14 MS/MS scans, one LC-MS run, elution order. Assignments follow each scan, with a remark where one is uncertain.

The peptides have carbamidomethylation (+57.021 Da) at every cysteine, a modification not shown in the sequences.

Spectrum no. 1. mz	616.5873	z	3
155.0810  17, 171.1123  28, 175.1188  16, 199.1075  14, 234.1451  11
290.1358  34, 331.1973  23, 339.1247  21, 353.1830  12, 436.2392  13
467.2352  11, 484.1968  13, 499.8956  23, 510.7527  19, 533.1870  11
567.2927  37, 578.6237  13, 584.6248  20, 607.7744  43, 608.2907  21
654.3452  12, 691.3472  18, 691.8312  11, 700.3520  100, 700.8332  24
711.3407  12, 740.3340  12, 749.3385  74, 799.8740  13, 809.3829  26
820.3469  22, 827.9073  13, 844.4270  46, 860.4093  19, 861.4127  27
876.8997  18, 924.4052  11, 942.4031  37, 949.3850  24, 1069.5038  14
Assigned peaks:
y2 234.1451
b5-H3PO4++ 290.1358
b5++ 339.1247
y4 436.2392
b9-H3PO4++ 484.1968
b9++ 533.1870
y6 654.3452
Proposed sequence: RTHS[+79.9663]DASDDEAFTTSK
Assignment confidence: 60%
Alternatives: RT[+79.9663]HSDASDDEAFTTSK (30%)
Positional isomers that this scan does not fully resolve.
Taxon: Mus musculus

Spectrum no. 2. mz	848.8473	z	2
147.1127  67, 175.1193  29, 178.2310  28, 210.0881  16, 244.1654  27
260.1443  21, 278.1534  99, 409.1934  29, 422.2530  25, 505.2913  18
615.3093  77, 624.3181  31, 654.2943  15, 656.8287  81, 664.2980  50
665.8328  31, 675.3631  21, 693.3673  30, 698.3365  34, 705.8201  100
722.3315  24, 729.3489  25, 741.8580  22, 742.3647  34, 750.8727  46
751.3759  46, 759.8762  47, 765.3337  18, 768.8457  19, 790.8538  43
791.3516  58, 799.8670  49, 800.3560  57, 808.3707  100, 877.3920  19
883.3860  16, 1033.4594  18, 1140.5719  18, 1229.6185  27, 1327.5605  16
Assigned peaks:
y1 147.1127
y2-H2O 260.1443
y2 278.1534
y3 409.1934
y12-H3PO4++ 615.3093
y6 654.2943
y12++ 664.2980
y13-H3PO4++ 705.8201
b7-H3PO4 791.3516
y8 808.3707
y9-H3PO4 877.3920
y12-H3PO4 1229.6185
Proposed sequence: TST[+79.9663]PVRS[+79.9663]PGGSTMMK
Assignment confidence: 45%
Alternatives: TS[+79.9663]TPVRS[+79.9663]PGGSTMMK (30%); T[+79.9663]STPVRS[+79.9663]PGGSTMMK (20%)
Positional isomers that this scan does not fully resolve.
Taxon: Mus musculus

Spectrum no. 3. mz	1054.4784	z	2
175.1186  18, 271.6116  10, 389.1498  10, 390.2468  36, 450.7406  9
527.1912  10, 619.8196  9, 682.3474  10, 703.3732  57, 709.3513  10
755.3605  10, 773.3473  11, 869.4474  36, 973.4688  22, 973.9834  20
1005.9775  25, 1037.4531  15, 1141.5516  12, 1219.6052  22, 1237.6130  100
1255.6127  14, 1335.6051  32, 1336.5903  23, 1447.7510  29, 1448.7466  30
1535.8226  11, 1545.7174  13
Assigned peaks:
y1 175.1186
b4 389.1498
y3 390.2468
y6 703.3732
b8-CH4SO 709.3513
b8 773.3473
y8-H3PO4 869.4474
y12-H3PO4 1237.6130
y12 1335.6051
y14-H3PO4 1447.7510
y14-H3PO4 13C 1448.7466
y14 1545.7174
Proposed sequence: M[+15.9949]GPSSSPIPSPSPS[+79.9663]PTDSKR
Assignment confidence: 90%
Modifications: oxidation on M1 and phosphorylation on S14
Precursor mass error: +6.1 ppm
Taxon: Mus musculus
Residues whose order the peaks leave open: M1-S4, P7-I8, P9-S14, P15-D17, S18-K19

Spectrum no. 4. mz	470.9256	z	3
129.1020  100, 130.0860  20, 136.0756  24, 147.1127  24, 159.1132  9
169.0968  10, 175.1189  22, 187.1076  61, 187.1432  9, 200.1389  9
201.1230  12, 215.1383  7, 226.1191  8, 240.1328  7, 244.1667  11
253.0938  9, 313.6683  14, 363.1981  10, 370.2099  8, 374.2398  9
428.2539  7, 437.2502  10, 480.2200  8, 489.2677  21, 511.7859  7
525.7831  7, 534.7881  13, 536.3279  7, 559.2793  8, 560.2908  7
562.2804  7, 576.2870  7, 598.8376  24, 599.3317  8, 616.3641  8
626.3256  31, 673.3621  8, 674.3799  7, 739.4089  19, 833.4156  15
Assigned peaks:
y1-H2O 129.1020
y1-NH3 130.0860
y1 147.1127
a2 187.1076
int(TI-CO) 187.1432
int(TI) 215.1383
int(HD) 253.0938
y5++ 313.6683
y6++ 370.2099
y3 374.2398
int(LHDN) 480.2200
y4 489.2677
y9-H2O++ 525.7831
y9++ 534.7881
b10++ 576.2870
y10++ 598.8376
y5 626.3256
y6 739.4089
Proposed sequence: DVKDTILHDNLK
Assignment confidence: 99%
Modifications: none
Precursor mass error: +2.5 ppm
Taxon: Mus musculus
Residues whose order the peaks leave open: D1-V2, D4-I6

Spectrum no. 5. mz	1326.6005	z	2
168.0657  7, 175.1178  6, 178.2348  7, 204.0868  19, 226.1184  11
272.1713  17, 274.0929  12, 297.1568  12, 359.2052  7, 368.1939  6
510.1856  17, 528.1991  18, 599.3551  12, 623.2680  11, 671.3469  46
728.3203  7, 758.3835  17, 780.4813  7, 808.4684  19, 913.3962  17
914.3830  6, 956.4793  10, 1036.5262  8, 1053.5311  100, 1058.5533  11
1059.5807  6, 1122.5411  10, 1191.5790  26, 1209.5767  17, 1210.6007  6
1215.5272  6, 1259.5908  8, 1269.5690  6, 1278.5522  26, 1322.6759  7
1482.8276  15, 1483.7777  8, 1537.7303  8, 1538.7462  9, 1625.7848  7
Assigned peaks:
y1 175.1178
int(PQ) 226.1184
y2 272.1713
y3 359.2052
b5-NH3 528.1991
y6 671.3469
y7 758.3835
b9-NH3 913.3962
y9 956.4793
y10 1053.5311
y12-H3PO4 1209.5767
y13-H3PO4 1322.6759
Proposed sequence: QAEDTISNASSQLSS[+79.9663]PPTSPQSSPR
Assignment confidence: 85%
Modifications: phosphorylation on S15
Precursor mass error: +5.7 ppm
Taxon: Mus musculus
Residues whose order the peaks leave open: Q1-S15, P17-T18, P20-S22

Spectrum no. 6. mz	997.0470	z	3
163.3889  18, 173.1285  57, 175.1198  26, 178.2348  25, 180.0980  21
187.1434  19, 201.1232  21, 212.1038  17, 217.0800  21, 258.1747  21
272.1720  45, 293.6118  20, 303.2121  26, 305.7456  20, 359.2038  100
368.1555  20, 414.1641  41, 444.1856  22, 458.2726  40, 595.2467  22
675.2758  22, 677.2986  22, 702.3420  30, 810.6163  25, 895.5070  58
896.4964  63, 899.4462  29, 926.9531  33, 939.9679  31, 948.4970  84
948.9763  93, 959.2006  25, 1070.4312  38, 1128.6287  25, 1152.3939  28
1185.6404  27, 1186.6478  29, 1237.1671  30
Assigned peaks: -
Proposed sequence: none found

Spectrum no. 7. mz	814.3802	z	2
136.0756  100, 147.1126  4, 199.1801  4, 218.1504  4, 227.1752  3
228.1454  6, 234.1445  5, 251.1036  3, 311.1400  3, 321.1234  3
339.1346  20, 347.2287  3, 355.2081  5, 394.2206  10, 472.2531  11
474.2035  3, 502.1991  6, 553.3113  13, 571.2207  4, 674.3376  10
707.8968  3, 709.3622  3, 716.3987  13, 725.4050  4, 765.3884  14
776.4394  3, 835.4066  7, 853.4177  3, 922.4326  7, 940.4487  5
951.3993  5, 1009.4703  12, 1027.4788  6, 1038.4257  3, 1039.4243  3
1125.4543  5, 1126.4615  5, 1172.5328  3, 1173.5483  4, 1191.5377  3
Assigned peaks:
y1 147.1126
b2 228.1454
y2 234.1445
y3 347.2287
b4-H2O 394.2206
y8-NH3++ 502.1991
precursor-H3PO4++ 765.3884
b8-H3PO4 776.4394
y8-H3PO4 922.4326
Proposed sequence: RAPSPVVS[+79.9663]PT[+79.9663]ELSK
Assignment confidence: 55%
Alternatives: RAPS[+79.9663]PVVSPT[+79.9663]ELSK (25%); RAPS[+79.9663]PVVS[+79.9663]PTELSK (5%)
Positional isomers that this scan does not fully resolve.
Taxon: Mus musculus

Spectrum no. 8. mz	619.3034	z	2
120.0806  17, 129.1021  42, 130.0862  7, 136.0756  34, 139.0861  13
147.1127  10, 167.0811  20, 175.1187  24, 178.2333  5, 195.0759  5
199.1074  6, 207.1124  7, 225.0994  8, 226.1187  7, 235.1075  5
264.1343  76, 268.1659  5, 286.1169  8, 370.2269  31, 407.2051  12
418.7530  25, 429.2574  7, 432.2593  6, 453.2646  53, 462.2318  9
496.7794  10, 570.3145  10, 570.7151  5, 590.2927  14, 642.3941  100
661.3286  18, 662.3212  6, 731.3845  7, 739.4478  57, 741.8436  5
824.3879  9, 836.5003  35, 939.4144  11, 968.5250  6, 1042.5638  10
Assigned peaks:
immonium F 120.0806
y1 175.1187
a2 207.1124
b2 235.1075
y7++ 370.2269
y8++ 418.7530
y4 432.2593
y9-H3PO4++ 453.2646
y10-H3PO4++ 496.7794
precursor-H3PO4++ 570.3145
y6 642.3941
y7 739.4478
y8 836.5003
Proposed sequence: FSS[+79.9663]PPPLAVSR
Assignment confidence: 99%
Modifications: phosphorylation on S3
Precursor mass error: +1.5 ppm
Taxon: Mus musculus
Residues whose order the peaks leave open: F1-S2, P6-L7, A8-S10

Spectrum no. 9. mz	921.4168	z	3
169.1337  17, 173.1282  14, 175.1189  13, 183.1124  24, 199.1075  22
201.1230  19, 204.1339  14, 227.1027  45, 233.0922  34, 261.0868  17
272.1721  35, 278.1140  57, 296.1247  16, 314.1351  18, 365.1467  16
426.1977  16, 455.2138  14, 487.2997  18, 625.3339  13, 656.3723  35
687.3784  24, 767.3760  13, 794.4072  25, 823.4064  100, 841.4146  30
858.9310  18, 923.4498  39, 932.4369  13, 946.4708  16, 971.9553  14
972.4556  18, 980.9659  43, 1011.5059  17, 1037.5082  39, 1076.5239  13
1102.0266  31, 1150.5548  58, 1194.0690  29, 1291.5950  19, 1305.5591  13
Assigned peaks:
int(SI-CO) 173.1282
int(SI-H2O) 183.1124
int(PE-CO) 199.1075
int(SI) 201.1230
y2 204.1339
int(PE) 227.1027
b2-NH3 261.0868
b2 278.1140
int(SPE-H2O) 296.1247
int(SPE) 314.1351
b3 365.1467
int(PELD) 455.2138
y7-H3PO4 656.3723
y15-H3PO4++ 794.4072
y16-H3PO4++ 858.9310
y17-H3PO4++ 923.4498
y17++ 972.4556
y18-H3PO4++ 980.9659
y10-H3PO4 1011.5059
y19-H3PO4++ 1037.5082
y20-H3PO4++ 1102.0266
y21-H3PO4++ 1150.5548
y22-H3PO4++ 1194.0690
Proposed sequence: YNSPELDEEGYSIRPEEPGS[+79.9663]TKGK
Assignment confidence: 55%
Alternatives: YNSPELDEEGYSIRPEEPGST[+79.9663]KGK (35%)
Positional isomers that this scan does not fully resolve.
Taxon: Mus musculus

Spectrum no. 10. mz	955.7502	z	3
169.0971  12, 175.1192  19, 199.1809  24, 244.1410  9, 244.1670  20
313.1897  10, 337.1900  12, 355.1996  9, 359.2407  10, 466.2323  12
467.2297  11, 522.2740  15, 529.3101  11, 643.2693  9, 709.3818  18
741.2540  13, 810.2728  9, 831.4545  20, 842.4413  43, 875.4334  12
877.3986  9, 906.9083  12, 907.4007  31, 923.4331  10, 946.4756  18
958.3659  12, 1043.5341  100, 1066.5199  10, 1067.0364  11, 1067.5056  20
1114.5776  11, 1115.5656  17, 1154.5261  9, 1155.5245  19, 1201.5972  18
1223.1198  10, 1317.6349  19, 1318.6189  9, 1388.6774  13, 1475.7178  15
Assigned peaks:
y1 175.1192
b2 244.1410
y3 359.2407
y9++ 522.2740
b6-H3PO4 643.2693
b6 741.2540
b7-H2O 810.2728
y7 831.4545
y8 946.4756
y9 1043.5341
y10 1114.5776
y11 1201.5972
Proposed sequence: RSS[+79.9663]SNESFSSNQSADSAPDEETLALR
Assignment confidence: 40%
Alternatives: RSSS[+79.9663]NESFSSNQSADSAPDEETLALR (35%); RS[+79.9663]SSNESFSSNQSADSAPDEETLALR (10%)
Positional isomers that this scan does not fully resolve.

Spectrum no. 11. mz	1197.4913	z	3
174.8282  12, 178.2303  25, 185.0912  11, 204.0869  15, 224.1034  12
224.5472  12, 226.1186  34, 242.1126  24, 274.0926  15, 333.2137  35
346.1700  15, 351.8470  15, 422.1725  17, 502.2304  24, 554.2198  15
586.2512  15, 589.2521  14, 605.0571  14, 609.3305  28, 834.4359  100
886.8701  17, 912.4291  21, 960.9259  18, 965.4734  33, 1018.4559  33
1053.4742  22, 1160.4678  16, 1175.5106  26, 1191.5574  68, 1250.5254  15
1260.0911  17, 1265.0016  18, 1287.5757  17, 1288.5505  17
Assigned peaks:
int(PS) 185.0912
b3-H2O 224.1034
int(PQ) 226.1186
b3 242.1126
y3 333.2137
int(PQFE) 502.2304
b6 586.2512
y5 609.3305
y7 834.4359
y16++ 912.4291
y17-H2O++ 960.9259
y8 965.4734
y18++ 1018.4559
y10 1191.5574
y24-H3PO4++ 1288.5505
Proposed sequence: GPSSQEDESGGLEDS[+79.9663]PDRGACSTPEMPQFESVK
Assignment confidence: 65%
Alternatives: GPSSQEDES[+79.9663]GGLEDSPDRGACSTPEMPQFESVK (15%)
Positional isomers that this scan does not fully resolve.

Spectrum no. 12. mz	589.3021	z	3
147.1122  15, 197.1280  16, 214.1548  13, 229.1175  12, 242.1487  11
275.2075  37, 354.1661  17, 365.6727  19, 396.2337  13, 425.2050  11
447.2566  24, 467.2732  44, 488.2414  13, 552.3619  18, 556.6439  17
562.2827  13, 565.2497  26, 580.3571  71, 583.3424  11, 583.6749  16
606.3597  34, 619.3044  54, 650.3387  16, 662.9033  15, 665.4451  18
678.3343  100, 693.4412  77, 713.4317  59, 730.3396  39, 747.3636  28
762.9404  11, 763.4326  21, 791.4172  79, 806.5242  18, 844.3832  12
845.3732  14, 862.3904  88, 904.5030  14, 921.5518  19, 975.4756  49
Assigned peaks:
y7-NH3++ 365.6727
y9++ 488.2414
b4 565.2497
a5 650.3387
b5 678.3343
y7-NH3 730.3396
y7 747.3636
b6 791.4172
y9 975.4756
Proposed sequence: [+42.0106]-MLFMLIPMATGNQTR
Assignment confidence: 85%
Modifications: acetylation on the N-terminus
Precursor mass error: +6.8 ppm
Taxon: Mus musculus
Residues whose order the peaks leave open: M1-M4, P7-M8, A9-R15

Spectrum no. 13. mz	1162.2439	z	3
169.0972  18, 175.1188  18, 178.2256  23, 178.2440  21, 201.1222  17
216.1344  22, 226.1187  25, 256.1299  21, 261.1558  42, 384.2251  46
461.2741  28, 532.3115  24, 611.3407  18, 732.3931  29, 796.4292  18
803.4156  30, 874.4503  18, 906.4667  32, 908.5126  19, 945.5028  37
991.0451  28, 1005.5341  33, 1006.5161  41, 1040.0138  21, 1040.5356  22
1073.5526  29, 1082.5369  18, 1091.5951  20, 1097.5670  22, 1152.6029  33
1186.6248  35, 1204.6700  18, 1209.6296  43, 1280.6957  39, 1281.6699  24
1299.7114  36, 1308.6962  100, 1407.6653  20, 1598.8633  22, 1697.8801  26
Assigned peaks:
int(PA) 169.0972
int(VT) 201.1222
int(SK) 216.1344
int(PAS) 256.1299
y2 261.1558
int(PASK) 384.2251
y4 461.2741
y5 532.3115
b6-H3PO4 611.3407
y7 732.3931
y8 803.4156
y9 874.4503
b9-H3PO4 906.4667
y10 945.5028
y20-H3PO4++ 991.0451
b10-H3PO4 1005.5341
y20++ 1040.0138
y11 1073.5526
b11-H3PO4 1152.6029
y12 1186.6248
b12-H3PO4 1209.6296
y13 1299.7114
b13-H3PO4 1308.6962
Proposed sequence: ILS[+79.9663]DVTHSAVFGVPASKS[+79.9663]TQLLQAAAAEASLNK
Assignment confidence: 30%
Alternatives: ILS[+79.9663]DVTHSAVFGVPAS[+79.9663]KSTQLLQAAAAEASLNK (25%); ILSDVT[+79.9663]HSAVFGVPASKS[+79.9663]TQLLQAAAAEASLNK (10%); ILSDVT[+79.9663]HSAVFGVPAS[+79.9663]KSTQLLQAAAAEASLNK (10%)
Positional isomers that this scan does not fully resolve.

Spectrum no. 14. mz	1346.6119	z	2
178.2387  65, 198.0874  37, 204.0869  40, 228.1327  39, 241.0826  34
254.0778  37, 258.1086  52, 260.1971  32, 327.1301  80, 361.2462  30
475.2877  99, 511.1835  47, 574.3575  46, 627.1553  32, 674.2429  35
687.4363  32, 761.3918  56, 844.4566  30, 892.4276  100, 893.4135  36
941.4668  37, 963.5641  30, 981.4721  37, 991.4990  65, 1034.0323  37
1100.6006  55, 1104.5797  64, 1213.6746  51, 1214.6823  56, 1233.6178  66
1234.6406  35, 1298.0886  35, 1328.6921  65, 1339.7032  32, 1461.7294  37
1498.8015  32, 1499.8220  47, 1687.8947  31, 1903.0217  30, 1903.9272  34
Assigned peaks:
y2 260.1971
y3 361.2462
y4 475.2877
y5 574.3575
b5 627.1553
y6 687.4363
y8 963.5641
y9 1100.6006
y10 1213.6746
y10 13C 1214.6823
y13 1498.8015
Proposed sequence: DS[+79.9663]SQEYTDSTGIDLHEFLVNTLK
Assignment confidence: 40%
Alternatives: DSS[+79.9663]QEYTDSTGIDLHEFLVNTLK (40%)
Positional isomers that this scan does not fully resolve.

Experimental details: Derived from Mus musculus. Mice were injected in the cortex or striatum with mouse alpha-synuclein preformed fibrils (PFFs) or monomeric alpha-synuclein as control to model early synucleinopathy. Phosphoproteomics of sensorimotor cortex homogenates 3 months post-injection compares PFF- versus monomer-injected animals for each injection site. Protease for the digest: trypsin. Instrument: Orbitrap Fusion Lumos (fragmentation by HCD).